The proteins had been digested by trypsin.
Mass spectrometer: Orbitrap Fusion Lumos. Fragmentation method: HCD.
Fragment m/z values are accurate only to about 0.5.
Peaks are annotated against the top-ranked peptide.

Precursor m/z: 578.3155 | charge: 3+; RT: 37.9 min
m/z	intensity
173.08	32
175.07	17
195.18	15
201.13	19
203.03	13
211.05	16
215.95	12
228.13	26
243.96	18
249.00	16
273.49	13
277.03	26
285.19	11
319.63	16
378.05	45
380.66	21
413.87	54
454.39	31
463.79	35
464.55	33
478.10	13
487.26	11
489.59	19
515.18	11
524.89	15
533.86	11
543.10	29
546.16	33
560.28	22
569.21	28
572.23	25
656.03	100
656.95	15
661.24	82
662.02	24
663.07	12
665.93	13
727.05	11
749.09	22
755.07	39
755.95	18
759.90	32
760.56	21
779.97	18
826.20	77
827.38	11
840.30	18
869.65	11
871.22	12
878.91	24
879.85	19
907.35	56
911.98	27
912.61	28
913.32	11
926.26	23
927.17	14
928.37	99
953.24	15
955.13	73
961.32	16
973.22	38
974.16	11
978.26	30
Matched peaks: y5^2 (273.49), b7^2 (378.05), y7^2 (380.66), b8^2 (413.87), y8^2 (454.39), b9^2 (487.26), y9^2 (489.59), b5 (543.10), y5 (546.16), prec-18^3 (572.23), b6 (656.03), b6 iso1 (656.95), y6 (661.24), b7 (755.07), b7 iso1 (755.95), y7 (759.90), b8 (826.20), b8 iso1 (827.38), y8 (907.35), b9 (973.22), b9 iso1 (974.16), y9 (978.26)
Candidates, best first:
1) RTTPSIVAFVDGGERK | 0.99
Modified residues: none; Molecular formula: C75H125N23O24; Calculated monoisotopic mass: 1731.9268 Da; Error: -1.2 ppm; Intensity explained: 46%; Precursor neutral mass: 1731.925 Da